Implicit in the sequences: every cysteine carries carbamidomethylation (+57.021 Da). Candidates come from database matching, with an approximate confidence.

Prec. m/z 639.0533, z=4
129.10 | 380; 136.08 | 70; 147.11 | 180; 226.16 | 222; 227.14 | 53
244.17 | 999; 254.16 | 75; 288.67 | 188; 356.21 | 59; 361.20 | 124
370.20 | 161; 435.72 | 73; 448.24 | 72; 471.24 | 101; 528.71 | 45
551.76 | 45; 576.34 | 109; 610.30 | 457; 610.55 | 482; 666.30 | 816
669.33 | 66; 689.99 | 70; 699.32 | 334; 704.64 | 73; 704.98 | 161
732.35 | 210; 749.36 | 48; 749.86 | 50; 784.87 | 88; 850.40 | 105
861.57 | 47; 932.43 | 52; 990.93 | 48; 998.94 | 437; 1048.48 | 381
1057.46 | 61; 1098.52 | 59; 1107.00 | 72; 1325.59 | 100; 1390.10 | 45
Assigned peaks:
  244.17 y2
  666.30 b16+++
  610.55 y20++++ iso1
  610.30 y20++++
  998.94 b16++
  129.10 y1-H2O
  226.16 y2-H2O
  147.11 y1
  704.98 b17+++ iso1
  576.34 internal-PRHGK
  850.40 y14++
  784.87 y13++
  254.16 internal-PR
  704.64 b17+++
  448.24 internal-PRHG
  136.08 imm Y
  227.14 y2-NH3
  749.86 y12++ iso1
  749.36 y12++
Peptide: DPRHGKYMACCMLYRGDVVPK [fairly confident]
Modifications: only the fixed ones
Monoisotopic mass: 2552.1909 Da
Precursor error: -2.7 ppm
Backbone bonds with an ion: 8 of 20
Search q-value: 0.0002
Order taken from the database: P2-Y7, C10-G16

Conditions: The biological material was derived from Trichoplusia ni. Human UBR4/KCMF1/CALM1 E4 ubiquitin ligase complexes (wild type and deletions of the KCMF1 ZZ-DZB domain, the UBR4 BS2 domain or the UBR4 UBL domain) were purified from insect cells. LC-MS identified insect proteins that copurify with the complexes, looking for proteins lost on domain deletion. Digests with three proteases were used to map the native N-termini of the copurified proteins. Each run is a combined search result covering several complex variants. Recorded for this sample: strain: High Five cells; material: purified recombinant human UBR4/KCMF1/CALM1 complex with copurified insect proteins; extract: HisTrap affinity and size-exclusion purification. Protein cleavage by Asp-N. Acquired on Orbitrap Exploris 480 with HCD.